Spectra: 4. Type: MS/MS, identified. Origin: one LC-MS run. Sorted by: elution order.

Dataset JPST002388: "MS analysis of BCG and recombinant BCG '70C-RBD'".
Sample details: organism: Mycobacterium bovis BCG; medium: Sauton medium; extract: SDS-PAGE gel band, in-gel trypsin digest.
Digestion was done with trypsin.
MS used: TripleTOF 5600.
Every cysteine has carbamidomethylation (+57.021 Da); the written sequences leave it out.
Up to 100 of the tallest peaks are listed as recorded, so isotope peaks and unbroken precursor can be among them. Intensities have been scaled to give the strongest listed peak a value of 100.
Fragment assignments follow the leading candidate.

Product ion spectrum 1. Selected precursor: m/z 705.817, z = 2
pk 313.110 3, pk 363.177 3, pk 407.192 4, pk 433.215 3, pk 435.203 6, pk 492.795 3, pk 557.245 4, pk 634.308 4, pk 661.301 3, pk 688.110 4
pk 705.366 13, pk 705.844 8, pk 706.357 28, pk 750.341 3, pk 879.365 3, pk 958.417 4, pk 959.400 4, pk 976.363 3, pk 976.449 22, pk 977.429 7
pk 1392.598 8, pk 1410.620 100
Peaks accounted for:
433.215 → y4
750.341 → y7
879.365 → y8
976.449 → y9
557.245 → y10++
435.203 → b4
661.301 → b6
958.417 → y9-H2O
959.400 → y9-NH3
Call: [+42.0106]-TGPHPETESSGNR, 90%
Monoisotopic mass: 1409.6171 Da | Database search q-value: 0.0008 | Measured neutral mass: 1409.619 Da

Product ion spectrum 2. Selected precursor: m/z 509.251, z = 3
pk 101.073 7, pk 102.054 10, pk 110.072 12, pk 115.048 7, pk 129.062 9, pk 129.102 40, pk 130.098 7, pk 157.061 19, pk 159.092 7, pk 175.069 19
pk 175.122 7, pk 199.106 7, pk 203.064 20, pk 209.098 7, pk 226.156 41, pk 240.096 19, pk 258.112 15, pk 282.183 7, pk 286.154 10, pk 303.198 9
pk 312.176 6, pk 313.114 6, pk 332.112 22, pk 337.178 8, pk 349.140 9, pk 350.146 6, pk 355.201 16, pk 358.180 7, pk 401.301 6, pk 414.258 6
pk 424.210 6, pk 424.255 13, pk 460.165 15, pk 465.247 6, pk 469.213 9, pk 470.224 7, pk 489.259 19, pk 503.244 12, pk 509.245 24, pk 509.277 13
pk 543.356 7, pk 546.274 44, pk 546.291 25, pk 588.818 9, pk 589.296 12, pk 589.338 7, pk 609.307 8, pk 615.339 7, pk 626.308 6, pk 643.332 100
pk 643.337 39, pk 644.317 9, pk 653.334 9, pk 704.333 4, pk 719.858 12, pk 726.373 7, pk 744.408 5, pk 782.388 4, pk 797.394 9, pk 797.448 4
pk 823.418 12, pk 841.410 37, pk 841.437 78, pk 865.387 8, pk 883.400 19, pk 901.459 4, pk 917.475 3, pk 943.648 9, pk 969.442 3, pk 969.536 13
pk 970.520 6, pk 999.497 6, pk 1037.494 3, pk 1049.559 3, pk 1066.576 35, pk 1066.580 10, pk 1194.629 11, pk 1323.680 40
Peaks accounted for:
175.122 → y1
489.259 → y3
546.274 → y4
643.332 → y5
841.437 → y7
969.536 → y8
1066.580 → y9
1194.629 → y10
1323.680 → y11
719.858 → y12++
203.064 → b2
332.112 → b3
460.165 → b4
883.400 → b8
1037.494 → b10
286.154 → y2-NH3
626.308 → y5-NH3
726.373 → y6-H2O
823.418 → y7-H2O
1049.559 → y9-NH3
588.818 → y10-H2O++
653.334 → y11-H2O++
175.069 → a2
503.244 → precursor-H2O+++
199.106 → internal-PT
226.156 → internal-PK
424.255 → internal-PKPT
102.054 → immonium E
159.092 → immonium W
Call: SDEQPKPTPGWQR, 99%
Monoisotopic mass: 1524.7321 Da | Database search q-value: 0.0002 | Measured neutral mass: 1524.731 Da

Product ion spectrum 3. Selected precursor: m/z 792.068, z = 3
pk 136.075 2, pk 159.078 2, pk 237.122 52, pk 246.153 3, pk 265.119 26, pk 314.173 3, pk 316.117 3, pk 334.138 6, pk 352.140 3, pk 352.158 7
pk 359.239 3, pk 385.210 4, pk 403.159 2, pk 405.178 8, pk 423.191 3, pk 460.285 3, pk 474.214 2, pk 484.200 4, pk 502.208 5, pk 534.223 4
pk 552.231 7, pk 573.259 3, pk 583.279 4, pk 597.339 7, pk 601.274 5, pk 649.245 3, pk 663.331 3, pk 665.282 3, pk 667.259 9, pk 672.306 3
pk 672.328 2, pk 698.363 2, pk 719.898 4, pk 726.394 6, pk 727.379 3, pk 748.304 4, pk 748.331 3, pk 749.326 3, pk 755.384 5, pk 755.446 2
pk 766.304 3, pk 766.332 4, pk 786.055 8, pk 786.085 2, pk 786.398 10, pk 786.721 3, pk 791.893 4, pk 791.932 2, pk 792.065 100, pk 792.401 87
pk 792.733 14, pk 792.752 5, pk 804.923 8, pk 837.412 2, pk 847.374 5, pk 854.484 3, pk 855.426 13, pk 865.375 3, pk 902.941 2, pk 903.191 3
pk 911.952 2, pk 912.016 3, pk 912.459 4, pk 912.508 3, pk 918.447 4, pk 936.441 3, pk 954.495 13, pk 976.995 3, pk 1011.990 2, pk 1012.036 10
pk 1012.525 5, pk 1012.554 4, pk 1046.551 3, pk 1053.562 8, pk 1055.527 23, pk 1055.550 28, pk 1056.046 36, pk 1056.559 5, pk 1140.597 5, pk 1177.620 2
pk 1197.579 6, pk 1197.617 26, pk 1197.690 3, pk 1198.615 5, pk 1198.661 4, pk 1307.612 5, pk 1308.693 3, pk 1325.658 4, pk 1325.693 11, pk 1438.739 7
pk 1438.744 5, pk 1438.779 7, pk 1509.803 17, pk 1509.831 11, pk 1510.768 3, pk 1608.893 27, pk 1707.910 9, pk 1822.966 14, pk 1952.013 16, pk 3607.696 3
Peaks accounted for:
246.153 → y2
359.239 → y3
460.285 → y4
597.339 → y5
726.394 → y6
855.426 → y7
954.495 → y8
1053.562 → y9
1140.597 → y10
1197.617 → y11
1325.693 → y12
663.331 → y12++
1438.779 → y13
719.898 → y13++
1509.803 → y14
1608.893 → y15
804.923 → y15++
1707.910 → y16
854.484 → y16++
1822.966 → y17
1952.013 → y18
1012.036 → y19++
1055.550 → y20++
265.119 → b2
352.158 → b3
423.191 → b4
552.231 → b5
667.259 → b6
766.332 → b7
936.441 → b9
837.412 → y7-H2O
1046.551 → y20-H2O++
334.138 → b3-H2O
405.178 → b4-H2O
534.223 → b5-H2O
649.245 → b6-H2O
748.304 → b7-H2O
847.374 → b8-H2O
237.122 → a2
786.055 → precursor-H2O+++
792.065 → precursor+++
159.078 → internal-SA
314.173 → internal-DVV
316.117 → internal-AED
385.210 → internal-DVVA
136.075 → immonium Y
792.401 → precursor+++ 13C
792.733 → precursor+++ 13C2
1056.046 → y20++ 13C
1198.615 → y11 13C
Call: TYSAEDVVALQGSVVEEHTLAR, 99%
Monoisotopic mass: 2373.1812 Da | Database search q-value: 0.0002 | Measured neutral mass: 2373.182 Da

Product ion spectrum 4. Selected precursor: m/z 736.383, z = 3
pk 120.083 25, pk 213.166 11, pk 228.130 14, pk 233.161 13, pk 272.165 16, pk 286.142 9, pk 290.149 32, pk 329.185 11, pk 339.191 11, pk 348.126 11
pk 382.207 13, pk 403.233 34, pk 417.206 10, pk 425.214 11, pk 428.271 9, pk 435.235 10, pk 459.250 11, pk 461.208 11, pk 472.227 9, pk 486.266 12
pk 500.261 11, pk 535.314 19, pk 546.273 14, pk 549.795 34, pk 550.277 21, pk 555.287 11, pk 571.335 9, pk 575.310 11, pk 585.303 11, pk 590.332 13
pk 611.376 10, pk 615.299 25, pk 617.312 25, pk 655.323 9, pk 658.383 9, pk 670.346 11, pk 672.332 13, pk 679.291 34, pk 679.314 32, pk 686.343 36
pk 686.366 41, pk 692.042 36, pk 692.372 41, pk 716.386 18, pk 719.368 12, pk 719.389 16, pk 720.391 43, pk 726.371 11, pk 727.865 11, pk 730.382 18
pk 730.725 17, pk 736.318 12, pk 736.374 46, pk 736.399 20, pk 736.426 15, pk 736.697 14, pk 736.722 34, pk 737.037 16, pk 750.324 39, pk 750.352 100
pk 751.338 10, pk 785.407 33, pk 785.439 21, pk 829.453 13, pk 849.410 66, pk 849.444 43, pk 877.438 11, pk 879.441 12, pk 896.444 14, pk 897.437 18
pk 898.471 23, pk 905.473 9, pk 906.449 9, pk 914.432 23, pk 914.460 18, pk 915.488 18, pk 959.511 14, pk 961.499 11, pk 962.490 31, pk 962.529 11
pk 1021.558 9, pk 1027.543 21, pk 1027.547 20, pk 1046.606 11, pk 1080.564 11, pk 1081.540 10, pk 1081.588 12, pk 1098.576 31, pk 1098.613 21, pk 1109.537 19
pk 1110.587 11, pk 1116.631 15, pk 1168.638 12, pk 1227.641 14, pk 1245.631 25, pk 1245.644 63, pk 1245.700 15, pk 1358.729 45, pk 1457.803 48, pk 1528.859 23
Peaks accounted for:
290.149 → y2
403.233 → y3
550.277 → y4
679.314 → y5
750.352 → y6
849.410 → y7
425.214 → y7++
962.490 → y8
555.287 → y9++
228.130 → b2
329.185 → b3
585.303 → b5
672.332 → b6
785.407 → b7
914.460 → b8
1027.543 → b9
1098.576 → b10
1245.644 → b11
1358.729 → b12
1457.803 → b13
1528.859 → b14
486.266 → y4-CH4SO
686.343 → y6-CH4SO
546.273 → y9-H2O++
896.444 → b8-H2O
897.437 → b8-NH3
1080.564 → b10-H2O
1081.540 → b10-NH3
1227.641 → b11-H2O
730.382 → precursor-H2O+++
348.126 → internal-AEM[+15.9949]
461.208 → internal-AEM[+15.9949]L
120.083 → immonium F
Call: LNTQQSLELAFLVAEM[+15.9949]LRD, 99%
Monoisotopic mass: 2206.1304 Da | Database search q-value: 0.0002 | Measured neutral mass: 2206.127 Da